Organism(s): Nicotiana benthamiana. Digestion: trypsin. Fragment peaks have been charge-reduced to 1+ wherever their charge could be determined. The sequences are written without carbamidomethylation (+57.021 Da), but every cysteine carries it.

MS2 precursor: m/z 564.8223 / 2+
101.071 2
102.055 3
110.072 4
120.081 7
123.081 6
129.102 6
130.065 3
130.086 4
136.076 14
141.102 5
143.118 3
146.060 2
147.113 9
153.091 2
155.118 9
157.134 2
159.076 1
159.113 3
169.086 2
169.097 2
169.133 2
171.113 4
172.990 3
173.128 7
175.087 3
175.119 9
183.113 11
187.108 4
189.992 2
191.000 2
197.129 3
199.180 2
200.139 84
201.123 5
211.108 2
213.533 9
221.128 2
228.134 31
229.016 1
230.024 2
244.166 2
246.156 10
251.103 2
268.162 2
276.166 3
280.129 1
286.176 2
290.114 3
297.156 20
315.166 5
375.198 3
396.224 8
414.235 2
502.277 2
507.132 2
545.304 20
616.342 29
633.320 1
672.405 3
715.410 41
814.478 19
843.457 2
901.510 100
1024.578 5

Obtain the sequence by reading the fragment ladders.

Precursor: m/z 564.8223; charge: 2+; neutral mass: 1127.630 Da.

y fragments, read from the C-terminus, starting with one water and one proton (19.018):
y1 175.119: +156.101 = R
y2 246.156: +71.037 = A
y3 375.198: +129.042 = E
y5 545.304: +170.106 = perhaps A + V, or G + L/I (order unknown)
y6 616.342: +71.038 = A
y7 715.410: +99.068 = V
y8 814.478: +99.068 = V
y9 901.510: +87.032 = S
Mass difference, last y ion to MH+: 227.13 = perhaps A + R, or L/I + N, or Q + V (order unknown)

b series, read from the N-terminus, beginning at a proton (1.007):
b2 228.134: +227.127 = perhaps A + R, or L/I + N, or Q + V (order unknown)
b3 315.166: +87.032 = S
b4 414.235: +99.069 = V

Together the steps give (227.127 Da)SVVA(170.106 Da)EAR, with each open stretch written as its mass.

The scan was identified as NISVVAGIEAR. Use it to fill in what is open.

NI accounts for the 227.127 gap (calc. 227.127).
GI accounts for the 170.106 gap (calc. 170.106).
Peptide mass: 1127.630 Da (calculated).

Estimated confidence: confident, 99%
Labelled peaks: 175.119 [y1] | 246.156 [y2] | 375.198 [y3] | 545.304 [y5] | 616.342 [y6] | 715.410 [y7] | 814.478 [y8] | 901.510 [y9] | 228.134 [b2] | 315.166 [b3] | 414.235 [b4] | 211.108 [b2-NH3] | 297.156 [b3-H2O] | 396.224 [b4-H2O] | 200.139 [a2] | 143.118 [internal VA-CO] | 159.113 [internal SV-CO] | 169.097 [internal SV-H2O] | 171.113 [internal VA] | 173.128 [internal IS-CO] | 183.113 [internal IS-H2O] | 187.108 [internal SV] | 201.123 [internal IS] | 286.176 [internal SVV] | 102.055 [E immonium]